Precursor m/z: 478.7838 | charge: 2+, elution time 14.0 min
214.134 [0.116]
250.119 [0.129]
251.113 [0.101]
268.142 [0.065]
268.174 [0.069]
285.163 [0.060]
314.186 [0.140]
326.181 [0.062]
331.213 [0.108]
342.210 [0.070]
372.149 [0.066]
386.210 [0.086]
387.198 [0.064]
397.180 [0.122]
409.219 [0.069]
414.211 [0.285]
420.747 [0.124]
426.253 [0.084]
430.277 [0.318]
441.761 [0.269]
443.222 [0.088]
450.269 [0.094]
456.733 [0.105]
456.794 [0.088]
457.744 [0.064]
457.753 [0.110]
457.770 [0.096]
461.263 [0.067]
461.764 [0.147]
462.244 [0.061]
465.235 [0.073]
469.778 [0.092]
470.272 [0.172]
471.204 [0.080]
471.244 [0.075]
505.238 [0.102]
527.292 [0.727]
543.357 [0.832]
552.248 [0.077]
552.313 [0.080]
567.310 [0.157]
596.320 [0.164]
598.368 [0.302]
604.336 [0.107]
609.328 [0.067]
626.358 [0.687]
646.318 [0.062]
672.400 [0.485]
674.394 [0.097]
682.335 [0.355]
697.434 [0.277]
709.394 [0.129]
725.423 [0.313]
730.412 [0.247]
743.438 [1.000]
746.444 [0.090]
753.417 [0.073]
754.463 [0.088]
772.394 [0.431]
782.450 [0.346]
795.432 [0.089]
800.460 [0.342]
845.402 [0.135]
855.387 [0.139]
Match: GRAEIVVGR
Confidence: very strong, 99%
Mods: none | Chemical formula: C40H73N15O12 | Mass error: -3.4 ppm | Bonds covered: 8 of 8 | Stretches of unproven order: none
Explained peaks: 743.438 is y7, 543.357 is y5, 527.292 is b5, 626.358 is b6, 672.400 is y6, 782.450 is b8, 430.277 is y4, 725.423 is b7, 598.368 is a6, 414.211 is b4, 697.434 is a7, 441.761 is y8-NH3^2, 470.272 is precursor-NH3^2, 314.186 is y3-NH3, 397.180 is b4-NH3, 331.213 is y3, 450.269 is y8^2, 469.778 is precursor-H2O^2, 386.210 is a4, 609.328 is b6-NH3, 268.142 is b3-NH3, 285.163 is b3

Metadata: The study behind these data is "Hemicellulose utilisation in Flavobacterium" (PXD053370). The sample was taken from Flavobacterium sp. F52. Sample details: strain: DSM2064 (UW101); material: whole cells; medium: minimal A medium with xyloglucan. The digest was prepared with trypsin. Acquisition instrument: Orbitrap Fusion.